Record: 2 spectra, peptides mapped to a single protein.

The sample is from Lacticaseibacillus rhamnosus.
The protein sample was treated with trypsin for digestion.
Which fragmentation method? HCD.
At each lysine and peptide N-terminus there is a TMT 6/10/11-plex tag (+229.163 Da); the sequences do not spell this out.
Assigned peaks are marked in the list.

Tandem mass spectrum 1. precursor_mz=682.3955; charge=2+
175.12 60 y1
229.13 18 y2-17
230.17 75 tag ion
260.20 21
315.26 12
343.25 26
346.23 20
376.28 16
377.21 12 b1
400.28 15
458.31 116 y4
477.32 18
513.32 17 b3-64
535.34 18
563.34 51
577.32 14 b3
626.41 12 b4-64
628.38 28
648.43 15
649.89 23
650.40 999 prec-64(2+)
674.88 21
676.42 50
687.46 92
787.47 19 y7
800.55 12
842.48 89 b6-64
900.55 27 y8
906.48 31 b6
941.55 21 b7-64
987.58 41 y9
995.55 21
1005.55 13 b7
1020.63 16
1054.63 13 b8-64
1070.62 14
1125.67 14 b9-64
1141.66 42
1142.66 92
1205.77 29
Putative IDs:
  M(ox)SIITDVLAR - 0.99
Probably mixed in: LGYIPITK (2+, m/z 681.94): y1 376.28, b2 400.28, y2 477.32, b3 563.34, b4 676.42, y4 687.46, y5 800.55, y7 1020.63

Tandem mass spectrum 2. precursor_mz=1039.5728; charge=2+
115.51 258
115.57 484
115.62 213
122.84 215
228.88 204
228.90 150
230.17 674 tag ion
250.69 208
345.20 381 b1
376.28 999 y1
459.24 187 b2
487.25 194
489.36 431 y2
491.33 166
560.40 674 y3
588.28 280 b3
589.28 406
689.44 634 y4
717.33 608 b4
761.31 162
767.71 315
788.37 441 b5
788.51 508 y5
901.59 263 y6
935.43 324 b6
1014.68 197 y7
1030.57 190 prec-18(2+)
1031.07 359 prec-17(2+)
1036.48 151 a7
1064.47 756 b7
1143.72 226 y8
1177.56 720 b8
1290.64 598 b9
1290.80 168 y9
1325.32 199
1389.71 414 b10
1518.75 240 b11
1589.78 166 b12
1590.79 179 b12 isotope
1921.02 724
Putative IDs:
  DNEEAFELLVEAIK - 0.99

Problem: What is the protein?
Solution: Enolase (eno, A0A171JAF8).

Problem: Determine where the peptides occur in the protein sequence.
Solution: MSIITDVLAR (1-10), DNEEAFELLVEAIK (214-227).

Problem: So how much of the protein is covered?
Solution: Coverage 6% (24/434 residues).